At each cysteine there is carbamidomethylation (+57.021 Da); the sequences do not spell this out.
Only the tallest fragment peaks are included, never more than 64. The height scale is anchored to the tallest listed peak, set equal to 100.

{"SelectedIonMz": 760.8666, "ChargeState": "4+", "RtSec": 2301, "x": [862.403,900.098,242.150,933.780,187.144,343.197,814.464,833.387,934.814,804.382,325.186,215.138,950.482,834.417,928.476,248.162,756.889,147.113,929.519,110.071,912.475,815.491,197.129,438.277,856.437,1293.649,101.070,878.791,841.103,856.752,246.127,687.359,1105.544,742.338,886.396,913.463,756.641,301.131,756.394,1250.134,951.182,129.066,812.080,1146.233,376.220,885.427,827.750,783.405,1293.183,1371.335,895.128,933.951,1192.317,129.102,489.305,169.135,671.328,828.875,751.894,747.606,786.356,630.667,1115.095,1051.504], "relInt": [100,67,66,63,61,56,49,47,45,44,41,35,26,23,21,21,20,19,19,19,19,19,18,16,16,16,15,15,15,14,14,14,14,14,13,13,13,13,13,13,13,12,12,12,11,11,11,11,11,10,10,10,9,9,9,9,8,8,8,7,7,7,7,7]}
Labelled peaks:
m/z 147.113: y1+ +K
m/z 248.162: y2+ +T
m/z 376.220: y3+ +Q
m/z 489.305: y4+ +L
m/z 814.464: y7+ +PID
m/z 804.382: y20+++
m/z 833.387: y21+++ +S
m/z 862.403: y22+++ +S
m/z 900.098: y23+++ +L
m/z 933.780: y24+++ +T
m/z 129.066: b2+ +GA
m/z 242.150: b3+ +L
m/z 343.197: b4+ +T
m/z 856.437: b9+
m/z 129.102: y1-H2O+
m/z 912.475: y8-NH3+
m/z 325.186: b4-H2O+
m/z 438.277: b5-H2O+
m/z 101.070: a2+
m/z 187.144: int LT-CO
m/z 197.129: int LT-H2O
m/z 215.138: int LT
m/z 110.071: immonium H
Likeliest peptide: GALTLSSPEVRFHM(ox)DSETHDPIDLQTK
Estimated confidence: 90%
Alternatives: -
Calculated monoisotopic mass: 3039.4608 Da; Precursor mass error: -7.7 ppm; Matched intensity: 60%; Backbone bonds with an ion: 12 of 26; Protein match: Exosome complex exonuclease RRP44 (DIS3, Q9Y2L1)

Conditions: Source species: Homo sapiens. The enzyme used for digestion was trypsin. The technique used to fragment the peptides was HCD.